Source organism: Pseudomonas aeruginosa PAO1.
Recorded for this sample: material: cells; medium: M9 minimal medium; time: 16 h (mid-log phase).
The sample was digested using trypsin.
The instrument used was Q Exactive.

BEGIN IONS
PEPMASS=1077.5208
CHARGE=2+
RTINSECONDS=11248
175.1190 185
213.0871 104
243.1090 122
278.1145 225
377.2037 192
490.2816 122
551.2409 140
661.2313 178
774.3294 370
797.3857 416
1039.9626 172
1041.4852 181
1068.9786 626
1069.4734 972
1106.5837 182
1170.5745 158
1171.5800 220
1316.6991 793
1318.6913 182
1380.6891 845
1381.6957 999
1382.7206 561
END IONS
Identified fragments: y3 +TEK at 377.2037, y4 +I at 490.2816, y10 at 1170.5745, y12 +PI at 1380.6891, b6 at 661.2313, b7 +L at 774.3294, b10 +PIG at 1041.4852, y10 M+1 at 1171.5800, y12 M+1 at 1381.6957
Likeliest peptide: DSESQNLPIGELM(+15.99)SFITEK, probability 0.90
Mods: oxidation on M13
Formula: C92H148N22O35S
Theoretical neutral mass: 2153.0198 Da
Precursor mass error: +3.4 ppm
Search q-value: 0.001
From protein: Proline--tRNA ligase (proS, Q9I502)
Residues: 550-568
Order taken from the database: D1-N6, P8-I9, E11-F15, T17-K19